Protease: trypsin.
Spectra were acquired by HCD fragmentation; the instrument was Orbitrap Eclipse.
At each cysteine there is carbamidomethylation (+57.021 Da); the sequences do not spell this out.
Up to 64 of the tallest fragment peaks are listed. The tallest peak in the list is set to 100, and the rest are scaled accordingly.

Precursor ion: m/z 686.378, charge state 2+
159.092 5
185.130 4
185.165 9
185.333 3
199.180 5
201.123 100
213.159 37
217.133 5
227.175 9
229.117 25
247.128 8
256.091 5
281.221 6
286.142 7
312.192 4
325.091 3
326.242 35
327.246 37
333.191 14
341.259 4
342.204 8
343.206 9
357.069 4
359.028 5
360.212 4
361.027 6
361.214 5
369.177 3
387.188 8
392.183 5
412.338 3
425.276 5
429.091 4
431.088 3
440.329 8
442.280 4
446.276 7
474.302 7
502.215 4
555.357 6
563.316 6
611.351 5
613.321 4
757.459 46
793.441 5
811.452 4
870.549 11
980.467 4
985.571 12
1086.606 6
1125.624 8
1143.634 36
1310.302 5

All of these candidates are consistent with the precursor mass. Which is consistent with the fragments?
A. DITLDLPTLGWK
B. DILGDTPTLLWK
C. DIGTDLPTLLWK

Option C.

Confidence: firm
Peak assignments: y2 +WK 333.191, y3 +L 446.276, y6 +PTL 757.459, y7 +L 870.549, y8 +D 985.571, y9 +T 1086.606, y10 +G 1143.634, b2 +DI 229.117, b3 +G 286.142, b4 +T 387.188, b5 +D 502.215, y10-H2O 1125.624, y10-H2O²⁺ 563.316, b4-H2O 369.177, a2 201.123, int(LL-CO) 199.180, int(LL) 227.175, int(LPT) 312.192, int(LPTL) 425.276, int(PTLLW) 611.351, Imm-W 159.092